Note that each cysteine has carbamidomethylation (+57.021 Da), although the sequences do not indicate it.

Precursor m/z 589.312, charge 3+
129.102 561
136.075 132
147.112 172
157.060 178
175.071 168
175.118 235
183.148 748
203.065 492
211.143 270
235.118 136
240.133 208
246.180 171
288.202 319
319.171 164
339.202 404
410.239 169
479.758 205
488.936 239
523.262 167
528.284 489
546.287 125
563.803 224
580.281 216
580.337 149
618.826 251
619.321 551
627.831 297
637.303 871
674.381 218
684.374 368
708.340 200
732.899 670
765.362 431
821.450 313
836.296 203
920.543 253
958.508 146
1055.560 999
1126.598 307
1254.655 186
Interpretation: SDVPIQAPHFKEELR
Conf.: 99%
Alternatives: none found
Molecular formula: C79H124N22O24 | Matched intensity: 68% | Bond coverage: 12 of 14 | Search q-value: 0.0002 | Protein match: Titin (Ttn, A2ASS6) | Position in protein: 32710-32724 | Taxon: Mus musculus | Neutral mass: 1764.914 Da
Peak assignments:
175.071  a2
175.118  y1
183.148  internal PI-CO
203.065  b2
211.143  internal PI
235.118  internal PH
288.202  y2
339.202  internal PIQ
410.239  internal PIQA
479.758  y7++
488.936  y12+++
528.284  y8++
546.287  y4
563.803  y9++
618.826  y10-H2O++
619.321  y10-NH3++
627.831  y10++
674.381  y5
684.374  y11++
732.899  y12++
821.450  y6
958.508  y7
1055.560  y8
1126.598  y9
1254.655  y10
Probably mixed in: FSSCGGGGGSFGAGGGFGSR (3+), giving y3 319.171, y5 523.262, y6 580.281, y7 637.303, y8 708.340, y9 765.362

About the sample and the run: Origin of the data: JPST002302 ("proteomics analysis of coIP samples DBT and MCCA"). The sample was obtained from Mus musculus. Sample conditions: genotype: wild type; treatment: anti-MCCA antibody pull-down. Proteolytic enzyme: trypsin. Instrument: Q Exactive (fragmentation by HCD).